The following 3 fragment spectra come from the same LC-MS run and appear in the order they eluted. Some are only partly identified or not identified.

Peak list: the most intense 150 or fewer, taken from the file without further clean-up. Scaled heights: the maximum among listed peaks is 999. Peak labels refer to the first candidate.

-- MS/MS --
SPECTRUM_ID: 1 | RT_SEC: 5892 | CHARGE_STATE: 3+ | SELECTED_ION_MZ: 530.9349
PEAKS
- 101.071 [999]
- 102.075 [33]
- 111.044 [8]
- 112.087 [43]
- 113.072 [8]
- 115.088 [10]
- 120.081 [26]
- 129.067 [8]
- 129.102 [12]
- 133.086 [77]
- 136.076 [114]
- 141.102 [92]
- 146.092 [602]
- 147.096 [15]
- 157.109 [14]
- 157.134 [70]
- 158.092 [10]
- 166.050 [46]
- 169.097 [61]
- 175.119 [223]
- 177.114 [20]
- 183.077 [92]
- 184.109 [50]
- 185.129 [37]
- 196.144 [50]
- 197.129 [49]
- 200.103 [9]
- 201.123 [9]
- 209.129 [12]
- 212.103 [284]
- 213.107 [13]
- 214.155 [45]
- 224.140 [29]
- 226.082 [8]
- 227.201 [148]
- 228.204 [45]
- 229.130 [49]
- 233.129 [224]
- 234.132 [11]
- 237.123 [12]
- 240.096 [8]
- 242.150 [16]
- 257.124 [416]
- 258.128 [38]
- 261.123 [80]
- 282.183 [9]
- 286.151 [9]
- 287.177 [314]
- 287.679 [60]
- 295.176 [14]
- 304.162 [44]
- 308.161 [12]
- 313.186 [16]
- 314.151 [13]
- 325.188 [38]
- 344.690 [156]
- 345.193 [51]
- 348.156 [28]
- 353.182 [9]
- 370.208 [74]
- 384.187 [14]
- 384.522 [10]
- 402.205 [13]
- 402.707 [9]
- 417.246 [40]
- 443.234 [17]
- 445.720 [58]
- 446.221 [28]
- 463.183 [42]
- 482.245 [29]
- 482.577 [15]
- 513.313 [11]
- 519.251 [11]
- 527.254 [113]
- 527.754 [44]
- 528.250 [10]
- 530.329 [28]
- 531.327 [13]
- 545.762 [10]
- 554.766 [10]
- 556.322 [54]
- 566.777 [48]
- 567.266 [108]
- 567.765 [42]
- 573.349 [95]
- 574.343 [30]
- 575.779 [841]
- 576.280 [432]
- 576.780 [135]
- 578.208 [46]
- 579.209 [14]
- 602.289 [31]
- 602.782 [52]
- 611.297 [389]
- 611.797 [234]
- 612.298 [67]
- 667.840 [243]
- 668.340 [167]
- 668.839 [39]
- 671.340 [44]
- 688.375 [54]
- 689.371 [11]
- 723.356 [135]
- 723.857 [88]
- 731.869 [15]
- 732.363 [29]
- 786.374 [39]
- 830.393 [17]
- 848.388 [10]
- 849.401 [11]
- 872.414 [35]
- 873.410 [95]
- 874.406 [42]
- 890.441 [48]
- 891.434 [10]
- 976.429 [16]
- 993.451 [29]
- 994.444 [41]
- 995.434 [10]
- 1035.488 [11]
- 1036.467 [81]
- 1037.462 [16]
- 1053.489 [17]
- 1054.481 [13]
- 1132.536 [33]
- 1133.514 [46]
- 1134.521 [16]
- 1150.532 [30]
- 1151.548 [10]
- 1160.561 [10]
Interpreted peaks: y1 = 175.119, y2 = 304.162, y4 = 573.349, y4 2+ = 287.177, y5 = 688.375, y5 2+ = 344.690, y6 2+ = 402.205, y7 = 890.441, y7 2+ = 445.720, y8 = 1053.489, y8 2+ = 527.254, y9 2+ = 575.779, y10 2+ = 611.297, y11 2+ = 667.840, y12 2+ = 731.869, b1 = 129.067, b2 = 257.124, b3 = 370.208, y1-H2O = 157.109, y1-NH3 = 158.092, y2-H2O = 286.151, y3-NH3 = 443.234, y4-NH3 = 556.322, y6-NH3 = 786.374, y7-NH3 = 873.410, y8-H2O = 1035.488, y8-NH3 = 1036.467, y9-H2O = 1132.536, y9-NH3 = 1133.514, y9-H2O 2+ = 566.777, y9-NH3 2+ = 567.266, y10-H2O 2+ = 602.289, y10-NH3 2+ = 602.782, y12-NH3 2+ = 723.356, b2-NH3 = 240.096, b3-NH3 = 353.182, a1 = 101.071, a2 = 229.130, int AP-CO = 141.102, int LA-CO = 157.134, int AP = 169.097, int LA = 185.129, int QL-CO = 214.155, int PY-CO = 233.129, int QL = 242.150, int PY = 261.123, int LAP = 282.183, int QLA = 313.186, int PYS = 348.156, int PYSD = 463.183, int PYSDD = 578.208, immonium R-NH3 = 112.087, immonium Y = 136.076, a1 iso1 = 102.075, int PY-CO iso1 = 234.132, b2 iso1 = 258.128, y4 2+ iso1 = 287.679, y5 2+ iso1 = 345.193, y6 2+ iso1 = 402.707, y7 2+ iso1 = 446.221, y8 2+ iso1 = 527.754, y9-NH3 2+ iso1 = 567.765, y9 2+ iso1 = 576.280, y9 2+ iso2 = 576.780, int PYSDD iso1 = 579.209, y10 2+ iso1 = 611.797, y10 2+ iso2 = 612.298, y11 2+ iso1 = 668.340, y11 2+ iso2 = 668.839, y12-NH3 2+ iso1 = 723.857, y7-NH3 iso1 = 874.406, y8-NH3 iso1 = 1037.462, y9-NH3 iso1 = 1134.521
Rank 1: (cam)-AQLAPYSDDLRER
Assignment confidence: fairly confident
Theoretical neutral mass: 1589.7798 Da
Cleavages seen: 11 of 12
Species: Canis lupus
Neutral mass: 1589.783 Da

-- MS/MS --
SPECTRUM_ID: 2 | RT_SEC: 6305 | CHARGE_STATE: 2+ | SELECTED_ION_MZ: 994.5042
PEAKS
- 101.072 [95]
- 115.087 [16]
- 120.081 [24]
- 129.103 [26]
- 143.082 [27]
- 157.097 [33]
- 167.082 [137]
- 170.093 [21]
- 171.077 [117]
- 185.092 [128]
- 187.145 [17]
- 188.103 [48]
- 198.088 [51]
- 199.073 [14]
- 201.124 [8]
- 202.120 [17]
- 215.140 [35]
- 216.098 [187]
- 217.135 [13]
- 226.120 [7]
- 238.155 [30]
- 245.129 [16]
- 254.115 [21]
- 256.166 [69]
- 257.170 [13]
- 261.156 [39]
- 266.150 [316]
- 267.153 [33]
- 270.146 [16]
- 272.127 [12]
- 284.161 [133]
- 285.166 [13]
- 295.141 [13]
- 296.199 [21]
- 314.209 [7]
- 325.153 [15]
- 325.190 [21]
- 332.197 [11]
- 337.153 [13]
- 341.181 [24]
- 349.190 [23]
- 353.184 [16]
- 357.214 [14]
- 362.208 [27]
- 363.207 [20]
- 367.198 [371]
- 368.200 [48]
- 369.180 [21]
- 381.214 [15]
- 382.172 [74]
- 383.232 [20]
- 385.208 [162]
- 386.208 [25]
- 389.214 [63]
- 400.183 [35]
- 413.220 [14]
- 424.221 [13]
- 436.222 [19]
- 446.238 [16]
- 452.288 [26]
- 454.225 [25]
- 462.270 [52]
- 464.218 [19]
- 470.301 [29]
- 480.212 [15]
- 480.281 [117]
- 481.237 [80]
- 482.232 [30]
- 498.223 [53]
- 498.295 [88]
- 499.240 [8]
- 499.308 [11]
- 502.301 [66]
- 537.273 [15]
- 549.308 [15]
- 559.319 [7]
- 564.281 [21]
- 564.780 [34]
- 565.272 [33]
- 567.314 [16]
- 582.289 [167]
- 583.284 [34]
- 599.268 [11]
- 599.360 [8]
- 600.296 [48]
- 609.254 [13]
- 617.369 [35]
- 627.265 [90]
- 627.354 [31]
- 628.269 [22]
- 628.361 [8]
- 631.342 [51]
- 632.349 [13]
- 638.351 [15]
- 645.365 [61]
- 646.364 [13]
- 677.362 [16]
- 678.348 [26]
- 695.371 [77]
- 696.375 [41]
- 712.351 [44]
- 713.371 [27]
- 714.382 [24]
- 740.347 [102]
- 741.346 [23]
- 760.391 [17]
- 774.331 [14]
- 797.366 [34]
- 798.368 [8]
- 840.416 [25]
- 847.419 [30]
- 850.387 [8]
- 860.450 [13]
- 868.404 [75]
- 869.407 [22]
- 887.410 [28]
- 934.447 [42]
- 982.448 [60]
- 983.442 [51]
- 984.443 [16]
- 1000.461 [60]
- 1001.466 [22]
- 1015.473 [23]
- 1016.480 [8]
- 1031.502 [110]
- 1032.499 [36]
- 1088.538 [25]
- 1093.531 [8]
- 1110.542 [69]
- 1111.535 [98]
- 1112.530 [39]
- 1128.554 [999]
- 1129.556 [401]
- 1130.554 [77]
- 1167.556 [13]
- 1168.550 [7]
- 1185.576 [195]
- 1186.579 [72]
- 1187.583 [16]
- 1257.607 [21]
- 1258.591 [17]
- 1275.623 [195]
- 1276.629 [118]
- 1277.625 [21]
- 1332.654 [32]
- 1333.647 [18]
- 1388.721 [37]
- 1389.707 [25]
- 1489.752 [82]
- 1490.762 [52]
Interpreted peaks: y2 = 261.156, y3 = 332.197, y4 = 389.214, y5 = 502.301, y6 = 631.342, y7 = 760.391, y8 = 847.419, y9 = 934.447, y10 = 1031.502, y11 = 1128.554, y11 2+ = 564.780, y12 = 1275.623, y14 = 1489.752, b2 = 216.098, b4 = 400.183, b6 = 600.296, b8 = 860.450, y1-H2O = 129.103, y11-H2O = 1110.542, y11-NH3 = 1111.535, y12-H2O = 1257.607, y12-NH3 = 1258.591, b2-H2O = 198.088, b3-H2O = 295.141, b4-H2O = 382.172, b5-H2O = 481.237, b6-H2O = 582.289, b7-H2O = 695.371, a1 = 101.072, a2 = 188.103, int SP-CO = 157.097, int SP-H2O = 167.082, int SP = 185.092, int TL-CO = 187.145, int VT = 201.124, int TL = 215.140, int FP-CO = 217.135, int FP = 245.129, int SPS-H2O = 254.115, int PSV-H2O = 266.150, int SPS = 272.127, int PSV = 284.161, int VTL-H2O = 296.199, int VTL = 314.209, int TLF = 362.208, int PPSS = 369.180, int PSVT = 385.208, int PPSSE = 498.223, int PSVTL = 498.295, int PPSSEE = 627.265, int PSVTLF = 645.365, immonium F = 120.081, int PSV-H2O iso1 = 267.153, int PSV iso1 = 285.166, int PSVT iso1 = 386.208, int PPSSEE iso1 = 628.269, y6 iso1 = 632.349, int PSVTLF iso1 = 646.364, b7-H2O iso1 = 696.375, y10 iso1 = 1032.499, y11-NH3 iso1 = 1112.530, y11 iso1 = 1129.556, y11 iso2 = 1130.554, y12 iso1 = 1276.629, y12 iso2 = 1277.625, y14 iso1 = 1490.762
Rank 1: (cam)-ASPSVTLFPPSSEELGANK
Assignment confidence: leaning
Neutral mass: 1986.994 Da

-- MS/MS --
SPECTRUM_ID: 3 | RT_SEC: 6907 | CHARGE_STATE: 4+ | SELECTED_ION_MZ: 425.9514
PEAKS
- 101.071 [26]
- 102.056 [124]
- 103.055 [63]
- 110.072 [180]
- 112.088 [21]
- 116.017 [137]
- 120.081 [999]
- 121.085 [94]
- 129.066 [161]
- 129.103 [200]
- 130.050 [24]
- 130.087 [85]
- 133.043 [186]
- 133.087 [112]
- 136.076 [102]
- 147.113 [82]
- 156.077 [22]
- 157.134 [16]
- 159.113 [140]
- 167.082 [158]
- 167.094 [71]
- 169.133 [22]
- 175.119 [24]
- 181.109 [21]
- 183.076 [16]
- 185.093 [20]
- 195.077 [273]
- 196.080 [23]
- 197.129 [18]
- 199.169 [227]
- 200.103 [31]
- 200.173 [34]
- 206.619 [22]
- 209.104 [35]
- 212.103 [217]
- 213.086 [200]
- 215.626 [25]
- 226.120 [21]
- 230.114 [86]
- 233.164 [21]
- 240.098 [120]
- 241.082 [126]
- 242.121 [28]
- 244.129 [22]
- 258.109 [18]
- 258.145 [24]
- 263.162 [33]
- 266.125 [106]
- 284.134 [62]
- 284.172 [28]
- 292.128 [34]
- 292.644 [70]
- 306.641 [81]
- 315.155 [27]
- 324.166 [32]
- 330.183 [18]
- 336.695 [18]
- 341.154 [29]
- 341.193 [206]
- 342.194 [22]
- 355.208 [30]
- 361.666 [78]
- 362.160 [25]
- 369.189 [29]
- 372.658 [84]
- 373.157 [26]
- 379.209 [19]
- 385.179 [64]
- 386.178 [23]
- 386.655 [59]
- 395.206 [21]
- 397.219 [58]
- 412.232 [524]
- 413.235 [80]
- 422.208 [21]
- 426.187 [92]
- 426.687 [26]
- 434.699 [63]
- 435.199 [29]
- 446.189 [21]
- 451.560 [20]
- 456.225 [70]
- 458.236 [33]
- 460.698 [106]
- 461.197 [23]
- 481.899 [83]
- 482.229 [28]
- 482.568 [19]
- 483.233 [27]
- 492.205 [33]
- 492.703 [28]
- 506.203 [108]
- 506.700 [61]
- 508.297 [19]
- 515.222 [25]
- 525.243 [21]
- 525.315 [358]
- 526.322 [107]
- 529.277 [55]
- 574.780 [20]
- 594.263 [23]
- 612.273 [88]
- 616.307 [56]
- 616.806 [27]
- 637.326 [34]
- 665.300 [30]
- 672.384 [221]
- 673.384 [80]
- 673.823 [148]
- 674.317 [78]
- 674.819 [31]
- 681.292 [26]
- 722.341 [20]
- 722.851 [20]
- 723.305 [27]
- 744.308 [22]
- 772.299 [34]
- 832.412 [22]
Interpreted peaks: y1 = 147.113, y2 = 341.193, y3 = 412.232, y3 2+ = 206.619, y4 = 525.315, y4 2+ = 263.162, y5 = 672.384, y5 2+ = 336.695, y6 = 832.412, y9 2+ = 616.307, y10 2+ = 673.823, y11 2+ = 722.341, y11 3+ = 481.899, b2 = 258.109, y1-H2O = 129.103, y1-NH3 = 130.087, y2-NH3 = 324.166, y3-NH3 = 395.206, y10-NH3 2+ = 665.300, b2-H2O = 240.098, b2-NH3 = 241.082, b6-NH3 = 723.305, b6-H2O 2+ = 361.666, b6-NH3 2+ = 362.160, b8-H2O 2+ = 506.203, a1 = 101.071, a2 = 230.114, int PD-CO = 185.093, int PD = 213.086, int AH(cam) = 266.125, int PDR = 369.189, int LAH(cam) = 379.209, int DRN = 386.178, int PDRN = 483.233, int DRNE = 515.222, int PDRNE = 612.273, immonium E = 102.056, immonium H = 110.072, immonium R-NH3 = 112.088, immonium F = 120.081, immonium C(cam) = 133.043, immonium F iso1 = 121.085, y2 iso1 = 342.194, y3 iso1 = 413.235, y11 3+ iso1 = 482.229, y11 3+ iso2 = 482.568, b8-H2O 2+ iso1 = 506.700, y4 iso1 = 526.322, y9 2+ iso1 = 616.806, y5 iso1 = 673.384
Rank 1: QEPDRNEC(cam)FLAH(cam)K
Assignment confidence: leaning
Neutral mass: 1699.776 Da

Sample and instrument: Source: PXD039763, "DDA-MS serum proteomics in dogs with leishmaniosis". Organism of origin: Canis lupus familiaris. Serum from healthy and Leishmania-infected dogs was pooled and processed by enrichment and fractionation to build a DDA spectral library for later SWATH-MS. Sample conditions: material: serum; extract: SCX elution 100 mM NH4HCO3. Digestion of the proteins employed trypsin. Instrument for these spectra: Q Exactive.